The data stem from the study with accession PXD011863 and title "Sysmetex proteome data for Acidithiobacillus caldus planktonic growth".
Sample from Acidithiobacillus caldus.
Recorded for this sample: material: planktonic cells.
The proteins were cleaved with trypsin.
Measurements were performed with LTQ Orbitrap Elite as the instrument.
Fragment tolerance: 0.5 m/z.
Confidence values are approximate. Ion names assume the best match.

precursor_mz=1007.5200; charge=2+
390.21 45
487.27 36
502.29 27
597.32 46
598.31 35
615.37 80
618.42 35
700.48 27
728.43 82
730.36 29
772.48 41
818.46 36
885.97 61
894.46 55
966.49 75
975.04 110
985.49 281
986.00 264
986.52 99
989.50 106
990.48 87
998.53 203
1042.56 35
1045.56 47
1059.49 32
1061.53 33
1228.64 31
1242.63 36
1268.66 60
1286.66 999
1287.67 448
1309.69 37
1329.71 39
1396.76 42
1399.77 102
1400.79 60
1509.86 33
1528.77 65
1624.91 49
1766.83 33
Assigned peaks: {"y4": 390.21, "y6 +ID": 618.42, "y8 +AE": 818.46, "y12": 1286.66, "y13 +I": 1399.77, "y14 +E": 1528.77, "y16++ +QM": 894.46, "b5": 615.37, "b6 +I": 728.43, "b9 +PFS": 1059.49, "b12 +HAE": 1396.76, "b13 +I": 1509.86, "b14 +D": 1624.91, "b16 +AA": 1766.83, "y5-H2O": 487.27, "y7-NH3": 730.36, "y12-H2O": 1268.66, "b5-H2O": 597.32, "parent-H2O++": 998.53, "y12 13C": 1287.67, "y13 13C": 1400.79}
Rank 1: ILQMEIPFSHAEIDAATK - 0.99
Modified residues: none | Chemical formula: C90H144N22O28S | Monoisotopic mass: 2013.0241 Da | Mass error: +0.7 ppm | Source protein: Branched-chain-amino-acid aminotransferase (ilvE, A0A1E7YWG9) | Position in protein: 68-85 | Stretches of unproven order: Q3-M4, P7-S9, A11-E12, T17-K18